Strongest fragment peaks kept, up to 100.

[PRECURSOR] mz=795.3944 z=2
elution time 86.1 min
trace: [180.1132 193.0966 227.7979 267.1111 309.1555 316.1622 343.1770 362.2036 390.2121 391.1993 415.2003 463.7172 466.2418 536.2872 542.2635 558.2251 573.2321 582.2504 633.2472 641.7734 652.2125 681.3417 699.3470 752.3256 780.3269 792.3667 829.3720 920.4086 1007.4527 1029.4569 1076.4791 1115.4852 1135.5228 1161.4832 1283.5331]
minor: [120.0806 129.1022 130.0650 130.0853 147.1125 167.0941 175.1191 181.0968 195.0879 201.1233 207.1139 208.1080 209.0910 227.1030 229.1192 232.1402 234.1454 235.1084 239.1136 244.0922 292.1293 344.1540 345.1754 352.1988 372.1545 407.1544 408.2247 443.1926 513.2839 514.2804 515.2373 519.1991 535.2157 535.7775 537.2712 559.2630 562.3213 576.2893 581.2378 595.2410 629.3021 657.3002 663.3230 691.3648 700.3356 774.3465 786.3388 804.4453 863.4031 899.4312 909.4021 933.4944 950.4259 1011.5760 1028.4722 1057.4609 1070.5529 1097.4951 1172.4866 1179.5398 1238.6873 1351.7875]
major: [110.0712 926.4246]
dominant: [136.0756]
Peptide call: LDYQHEIESLQSK
Confidence: 99%
Mods: none
Monoisotopic mass: 1588.7733 Da
Mass error: +0.6 ppm
Share of listed intensity explained: 34%
Bonds covered: 9 of 12
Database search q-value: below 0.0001
Protein match: CAP-Gly domain-containing linker protein 1 (Clip1, Q922J3)
Precursor neutral mass: 1588.774 Da
Stretches of unproven order: L1-D2, Y3-Q4, S9-L10
Fragment annotation: Imm-Y at 136.0756 | Imm-H at 110.0712 | y2 at 234.1454 | y1-H2O at 129.1022 | b6 at 786.3388 | y9 at 1070.5529 | internal-DYQ at 407.1544 | y1 at 147.1125 | y3-NH3 at 345.1754 | y8 at 933.4944 | y7 at 804.4453 | y9²⁺ at 535.7775 | b7 at 899.4312 | y6 at 691.3648 | a5 at 629.3021 | y5 at 562.3213 | y1-NH3 at 130.0853 | b2 at 229.1192 | a2 at 201.1233 | b8 at 1028.4722 | b9-H2O at 1097.4951 | b5 at 657.3002 | y3 at 362.2036 | y11²⁺ at 681.3417
Apparently also in the isolation window: AGYQDMPEYENFK, 2+, precursor 796.34. Ions: b3 at 292.1293 | y3 at 408.2247 | b5 at 535.2157 | y4 at 537.2712 | y5 at 700.3356 | y6 at 829.3720 | y7 at 926.4246

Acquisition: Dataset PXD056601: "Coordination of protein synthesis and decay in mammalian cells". The sample is from Mus musculus. Cleavage enzyme: trypsin. How were the spectra acquired? On Orbitrap Exploris 480, using HCD.